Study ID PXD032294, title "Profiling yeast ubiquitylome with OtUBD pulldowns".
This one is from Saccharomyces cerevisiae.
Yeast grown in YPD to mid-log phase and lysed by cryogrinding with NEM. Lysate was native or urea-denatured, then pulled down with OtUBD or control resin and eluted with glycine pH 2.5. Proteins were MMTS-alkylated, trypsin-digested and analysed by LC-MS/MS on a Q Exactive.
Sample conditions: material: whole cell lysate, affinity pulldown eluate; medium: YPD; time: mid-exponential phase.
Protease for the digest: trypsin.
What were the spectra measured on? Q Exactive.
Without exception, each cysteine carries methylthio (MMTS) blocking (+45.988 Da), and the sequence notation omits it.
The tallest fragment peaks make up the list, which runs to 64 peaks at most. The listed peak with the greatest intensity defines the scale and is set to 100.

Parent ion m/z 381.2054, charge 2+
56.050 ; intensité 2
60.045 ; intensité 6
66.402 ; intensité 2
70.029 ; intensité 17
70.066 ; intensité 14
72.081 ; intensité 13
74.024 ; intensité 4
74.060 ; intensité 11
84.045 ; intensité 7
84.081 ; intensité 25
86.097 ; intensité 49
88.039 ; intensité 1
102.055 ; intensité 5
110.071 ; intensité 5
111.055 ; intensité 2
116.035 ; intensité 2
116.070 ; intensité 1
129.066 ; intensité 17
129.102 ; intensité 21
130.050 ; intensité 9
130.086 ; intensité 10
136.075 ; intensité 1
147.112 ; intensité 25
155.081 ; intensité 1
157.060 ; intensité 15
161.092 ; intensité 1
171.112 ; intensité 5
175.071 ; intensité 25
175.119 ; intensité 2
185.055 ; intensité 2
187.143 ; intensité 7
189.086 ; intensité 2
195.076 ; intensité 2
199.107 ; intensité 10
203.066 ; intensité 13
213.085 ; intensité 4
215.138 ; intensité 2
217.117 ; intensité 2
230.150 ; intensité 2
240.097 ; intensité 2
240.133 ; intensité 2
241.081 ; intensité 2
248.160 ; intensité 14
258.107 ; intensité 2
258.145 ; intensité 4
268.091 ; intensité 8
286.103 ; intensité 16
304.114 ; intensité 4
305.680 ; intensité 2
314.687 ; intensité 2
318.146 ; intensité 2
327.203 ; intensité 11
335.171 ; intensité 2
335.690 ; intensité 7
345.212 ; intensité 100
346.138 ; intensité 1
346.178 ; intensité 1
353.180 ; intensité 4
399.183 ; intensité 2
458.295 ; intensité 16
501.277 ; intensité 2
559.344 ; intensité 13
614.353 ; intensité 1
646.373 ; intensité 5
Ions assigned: 60.045 is a1; 70.066 is imm(P); 74.060 is imm(T); 84.081 is imm(K-NH3); 86.097 is imm(L/I); 88.039 is imm(D); 129.102 is y1-H2O; 130.086 is y1-NH3; 147.112 is y1; 175.071 is a2; 185.055 is b2-H2O; 203.066 is b2; 286.103 is b3-H2O; 304.114 is b3; 458.295 is y4; 559.344 is y5
Rank 1: SDTTPIK
P(correct): 0.40
Close rivals: STDLPTK, 0.15; STDLTPK, 0.05
Precursor neutral mass: 760.396 Da